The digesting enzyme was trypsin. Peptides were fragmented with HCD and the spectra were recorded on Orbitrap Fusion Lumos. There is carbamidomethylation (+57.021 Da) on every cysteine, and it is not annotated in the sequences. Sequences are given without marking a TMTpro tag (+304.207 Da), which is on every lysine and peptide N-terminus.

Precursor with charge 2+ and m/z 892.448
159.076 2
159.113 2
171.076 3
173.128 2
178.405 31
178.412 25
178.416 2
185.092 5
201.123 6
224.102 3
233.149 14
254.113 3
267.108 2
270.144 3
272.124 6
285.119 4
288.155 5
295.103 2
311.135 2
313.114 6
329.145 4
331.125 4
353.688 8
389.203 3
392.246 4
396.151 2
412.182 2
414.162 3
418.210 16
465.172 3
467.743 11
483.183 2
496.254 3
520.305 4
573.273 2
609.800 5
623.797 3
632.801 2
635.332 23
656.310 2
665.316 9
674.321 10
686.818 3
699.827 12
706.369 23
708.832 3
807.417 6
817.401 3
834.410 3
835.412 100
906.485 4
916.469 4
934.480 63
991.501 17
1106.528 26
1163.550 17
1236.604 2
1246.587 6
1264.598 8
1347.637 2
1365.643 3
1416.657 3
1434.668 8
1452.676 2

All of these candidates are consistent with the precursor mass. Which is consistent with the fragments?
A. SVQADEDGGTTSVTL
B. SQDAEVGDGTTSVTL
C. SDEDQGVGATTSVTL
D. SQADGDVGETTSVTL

B, SQDAEVGDGTTSVTL.

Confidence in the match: almost certain
Fragment assignments: 233.149 y2+, 392.246 b1+, 520.305 b2+, 635.332 b3+, 706.369 b4+, 835.412 b5+, 934.480 b6+, 991.501 b7+, 1106.528 b8+, 1163.550 b9+, 1264.598 b10+, 1365.643 b11+, 1452.676 b12+, 817.401 b5-H2O+, 916.469 b6-H2O+, 1246.587 b10-H2O+, 1347.637 b11-H2O+, 1434.668 b12-H2O+, 807.417 a5+, 906.485 a6+, 1236.604 a10+, 159.076 int. GT, 173.128 int. VT-CO, 201.123 int. VT, 270.144 int. TSV-H2O, 272.124 int. VGD, 288.155 int. TSV, 329.145 int. VGDG, 331.125 int. GDGT, 389.203 int. TTSV